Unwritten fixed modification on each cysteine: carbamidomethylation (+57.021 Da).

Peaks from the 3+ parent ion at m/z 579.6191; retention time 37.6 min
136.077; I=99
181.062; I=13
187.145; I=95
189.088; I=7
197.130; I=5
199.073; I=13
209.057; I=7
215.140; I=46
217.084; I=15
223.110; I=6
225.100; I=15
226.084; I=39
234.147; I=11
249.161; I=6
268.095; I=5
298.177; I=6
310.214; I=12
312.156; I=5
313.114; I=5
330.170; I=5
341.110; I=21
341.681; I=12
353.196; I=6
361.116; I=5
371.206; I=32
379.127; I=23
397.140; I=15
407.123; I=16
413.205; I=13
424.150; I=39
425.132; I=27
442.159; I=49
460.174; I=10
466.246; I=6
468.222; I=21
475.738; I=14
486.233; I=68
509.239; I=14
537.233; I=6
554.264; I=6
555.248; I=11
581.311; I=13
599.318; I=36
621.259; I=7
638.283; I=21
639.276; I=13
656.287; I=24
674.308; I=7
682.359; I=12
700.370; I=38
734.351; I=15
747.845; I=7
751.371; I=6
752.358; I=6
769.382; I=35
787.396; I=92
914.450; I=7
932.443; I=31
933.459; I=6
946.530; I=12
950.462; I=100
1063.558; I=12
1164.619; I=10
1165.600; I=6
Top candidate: ENDTITIYSTIN(deam)HSK
Certainty: 0.99
PTMs: deamidation on N12; Calculated mass: 1735.8265 Da; Error: +5.2 ppm; Share of listed intensity explained: 75%; Bond coverage: 10 of 14
Peak identities:
imm. Y	136.077
int TI-CO	187.145
int ST	189.088
int TI-H2O	197.130
int DT-H2O	199.073
int TI	215.140
int DT	217.084
int HS	225.100
b2-H2O+	226.084
y2+	234.147
int DTI	330.170
b3-H2O+	341.110
y6-H2O++	341.681
y3-H2O+	353.196
y3+	371.206
b4-H2O+	442.159
b4+	460.174
y4-H2O+	468.222
y8++	475.738
y4+	486.233
b5-H2O+	555.248
y5-H2O+	581.311
y5+	599.318
b6-H2O+	656.287
b6+	674.308
y6-H2O+	682.359
y6+	700.370
b13++	752.358
b7-H2O+	769.382
b7+	787.396
b8-H2O+	932.443
y8-NH3+	933.459
b8+	950.462
y9+	1063.558
y10+	1164.619

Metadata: Sample species: Homo sapiens. Peptides were generated by digestion with trypsin. Fragmentation = HCD.